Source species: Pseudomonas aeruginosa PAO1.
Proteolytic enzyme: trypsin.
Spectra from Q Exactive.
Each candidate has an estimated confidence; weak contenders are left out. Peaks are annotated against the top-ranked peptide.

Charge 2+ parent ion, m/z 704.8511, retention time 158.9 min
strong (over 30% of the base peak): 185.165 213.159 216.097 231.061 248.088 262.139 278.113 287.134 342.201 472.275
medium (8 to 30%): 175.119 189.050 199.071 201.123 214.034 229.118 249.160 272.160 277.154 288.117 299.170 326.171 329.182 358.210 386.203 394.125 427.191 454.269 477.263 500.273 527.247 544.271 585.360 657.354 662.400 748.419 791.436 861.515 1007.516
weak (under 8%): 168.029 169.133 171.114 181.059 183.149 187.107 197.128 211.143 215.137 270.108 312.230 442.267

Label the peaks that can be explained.
248.088 is y2 +ND; 216.097 is b2 +SQ; 287.134 is b3 +A; 386.203 is b4 +V; 544.271 is b6 +SA; 657.354 is b7 +I; 231.061 is y2-17; 394.125 is y3-17; 199.071 is b2-17; 270.108 is b3-17; 527.247 is b6-17; 358.210 is a4; 272.160 is internal SAI; 299.170 is internal QAV; 329.182 is internal AVSA; 342.201 is internal IID

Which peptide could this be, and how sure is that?
SQAVSAIIDLYND, firm, 99%
Apparently also in the isolation window: VLVTGQQGQNNLLYLPLDK, 3+, precursor 705.06. Ions: 213.159 is b2; 262.139 is y2; 312.230 is b3; 472.275 is y4; 585.360 is y5; 748.419 is y6